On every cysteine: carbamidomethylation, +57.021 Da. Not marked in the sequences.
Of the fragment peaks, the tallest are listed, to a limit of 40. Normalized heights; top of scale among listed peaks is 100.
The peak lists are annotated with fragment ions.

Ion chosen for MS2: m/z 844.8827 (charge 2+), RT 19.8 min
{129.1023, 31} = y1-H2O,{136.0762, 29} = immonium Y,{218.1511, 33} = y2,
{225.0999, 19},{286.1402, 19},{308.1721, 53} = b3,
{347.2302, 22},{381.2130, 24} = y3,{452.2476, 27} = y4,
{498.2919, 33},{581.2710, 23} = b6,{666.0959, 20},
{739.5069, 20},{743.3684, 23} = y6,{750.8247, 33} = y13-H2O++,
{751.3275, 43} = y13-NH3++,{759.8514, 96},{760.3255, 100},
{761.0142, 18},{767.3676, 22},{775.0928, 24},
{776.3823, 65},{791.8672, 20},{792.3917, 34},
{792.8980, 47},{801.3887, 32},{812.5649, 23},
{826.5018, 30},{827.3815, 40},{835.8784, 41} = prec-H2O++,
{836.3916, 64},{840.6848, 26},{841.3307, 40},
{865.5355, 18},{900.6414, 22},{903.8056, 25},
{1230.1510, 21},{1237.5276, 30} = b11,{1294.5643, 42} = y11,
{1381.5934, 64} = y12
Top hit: AVHSGEYSDYQAYAK
Reliability: secure
Modified residues: none
Chemical formula: C75H105N19O26
Cleavages seen: 7 of 14
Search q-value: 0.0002
Measured neutral mass: 1687.751 Da
Order not fixed by the main ion series: A1-H3, G5-E6, Y7-D9, Y10-Q11, A14-K15

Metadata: Proteolysis was carried out with trypsin. Recorded with HCD fragmentation (instrument: LTQ Orbitrap Elite).